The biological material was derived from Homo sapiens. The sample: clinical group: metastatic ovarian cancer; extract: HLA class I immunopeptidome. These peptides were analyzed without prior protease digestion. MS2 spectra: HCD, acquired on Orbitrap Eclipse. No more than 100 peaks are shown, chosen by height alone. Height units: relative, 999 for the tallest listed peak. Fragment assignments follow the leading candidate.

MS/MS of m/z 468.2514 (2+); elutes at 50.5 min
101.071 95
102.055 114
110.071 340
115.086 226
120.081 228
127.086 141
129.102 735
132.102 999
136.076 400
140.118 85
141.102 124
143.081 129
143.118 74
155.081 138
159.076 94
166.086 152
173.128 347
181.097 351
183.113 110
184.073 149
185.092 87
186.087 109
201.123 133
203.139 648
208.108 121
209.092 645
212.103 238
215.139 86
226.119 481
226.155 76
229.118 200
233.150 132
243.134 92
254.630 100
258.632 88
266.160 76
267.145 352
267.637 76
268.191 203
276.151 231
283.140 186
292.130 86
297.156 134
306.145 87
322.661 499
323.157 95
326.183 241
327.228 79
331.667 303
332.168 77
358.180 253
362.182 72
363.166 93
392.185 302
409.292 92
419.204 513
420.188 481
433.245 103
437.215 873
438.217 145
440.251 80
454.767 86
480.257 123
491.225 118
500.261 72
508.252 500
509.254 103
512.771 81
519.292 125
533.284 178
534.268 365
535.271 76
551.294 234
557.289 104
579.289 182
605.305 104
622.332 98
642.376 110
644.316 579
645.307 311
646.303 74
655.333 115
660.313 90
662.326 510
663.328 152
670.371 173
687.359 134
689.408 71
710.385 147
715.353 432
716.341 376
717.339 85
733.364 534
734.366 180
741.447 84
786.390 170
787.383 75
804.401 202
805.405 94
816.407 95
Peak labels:
ion	m/z
y1 +L	132.102
y2 +A	203.139
y8	710.385
b2 +QP	226.119
b5 +PGG	437.215
b6 +P	534.268
b7 +Q	662.326
b8 +A	733.364
b9 +A	804.401
b2-H2O	208.108
b2-NH3	209.092
b3-NH3	306.145
b4-H2O	362.182
b4-NH3	363.166
b5-H2O	419.204
b5-NH3	420.188
b7-H2O	644.316
b8-H2O	715.353
b8-NH3	716.341
b9-H2O	786.390
a1	101.071
int AA-CO	115.086
int PG-CO	127.086
int AA	143.081
int PG	155.081
int PGG	212.103
int GPQ	283.140
int PQA	297.156
int PGGPQA	508.252
b5 isotope	438.217
int PGGPQA isotope	509.254
b6 isotope	535.271
b7 isotope	663.328
b8-NH3 isotope	717.339
b8 isotope	734.366
b9 isotope	805.405
Rank 1: QPPGGPQAAL
Assignment confidence: confident
Alternatives: none in contention
Mods: none | Calculated mass: 934.4872 Da | Mass error: +1.1 ppm | Intensity explained: 51% | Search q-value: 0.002 | Species: Homo sapiens | Neutral mass: 934.488 Da | Order not shown by the fragments: Q1-P2, P3-G5